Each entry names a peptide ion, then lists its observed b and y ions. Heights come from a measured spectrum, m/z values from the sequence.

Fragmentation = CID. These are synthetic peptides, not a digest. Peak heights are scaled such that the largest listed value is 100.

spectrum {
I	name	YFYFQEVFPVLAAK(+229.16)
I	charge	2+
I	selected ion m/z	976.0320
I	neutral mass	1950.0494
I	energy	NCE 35
• '311.139','2' [b2]
• '376.276','30' [y1]
• '447.313','11' [y2]
• '474.202','6' [b3]
• '487.815','6' [y7 2+]
• '518.350','14' [y3]
• '621.271','4' [b4]
• '631.434','15' [y4]
• '665.900','6' [y10 2+]
• '730.502','8' [y5]
• '739.434','3' [y11 2+]
• '749.329','7' [b5]
• '820.966','5' [y12 2+]
• '827.555','100' [y6]
• '878.372','12' [b6]
• '894.500','33' [y13 2+]
• '977.440','2' [b7]
• '1073.692','21' [y8]
• '1124.509','33' [b8]
• '1202.735','14' [y9]
• '1221.562','3' [b9]
• '1320.630','6' [b10]
• '1330.793','7' [y10]
• '1433.714','5' [b11]
• '1477.862','3' [y11]
• '1504.751','3' [b12]
• '1575.788','13' [b13]
}

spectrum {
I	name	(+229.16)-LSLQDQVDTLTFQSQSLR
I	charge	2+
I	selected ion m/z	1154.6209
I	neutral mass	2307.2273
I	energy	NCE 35
• '343.254','6' [b1]
• '430.286','10' [b2]
• '503.294','3' [y4]
• '543.370','12' [b3]
• '590.326','10' [y5]
• '590.820','2' [y10 2+]
• '671.429','22' [b4]
• '718.384','10' [y6]
• '786.456','100' [b5]
• '865.453','17' [y7]
• '914.514','22' [b6]
• '966.500','28' [y8]
• '1013.583','22' [b7]
• '1079.584','11' [y9]
• '1128.610','77' [b8]
• '1180.632','90' [y10]
• '1229.657','9' [b9]
• '1295.659','32' [y11]
• '1342.742','16' [b10]
• '1394.727','14' [y12]
• '1443.789','8' [b11]
• '1522.786','76' [y13]
• '1590.858','4' [b12]
• '1637.813','21' [y14]
• '1718.916','8' [b13]
• '1765.871','9' [y15]
• '1805.948','3' [b14]
• '1878.956','8' [y16]
• '1934.007','3' [b15]
• '1965.988','14' [y17]
}

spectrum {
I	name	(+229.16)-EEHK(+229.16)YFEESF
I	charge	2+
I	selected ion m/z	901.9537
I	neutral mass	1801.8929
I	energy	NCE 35
• '359.213','8' [b1]
• '488.255','16' [b2]
• '573.321','20' [b5 2+]
• '625.314','8' [b3]
• '646.856','28' [b6 2+]
• '658.272','2' [y5]
• '711.377','77' [b7 2+]
• '722.851','1' [y9 2+]
• '775.898','100' [b8 2+]
• '819.414','40' [b9 2+]
• '821.335','1' [y6]
• '982.572','6' [b4]
• '1145.635','3' [b5]
• '1178.593','13' [y7]
• '1292.704','1' [b6]
• '1315.652','16' [y8]
• '1444.695','7' [y9]
}

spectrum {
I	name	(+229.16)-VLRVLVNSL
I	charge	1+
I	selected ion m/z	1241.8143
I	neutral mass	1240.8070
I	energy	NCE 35
• '442.323','33' [b2]
• '598.424','40' [b3]
• '697.492','16' [b4]
• '800.499','16' [y7]
• '810.576','28' [b5]
• '909.645','33' [b6]
• '913.583','21' [y8]
• '1023.688','72' [b7]
• '1110.720','100' [b8]
}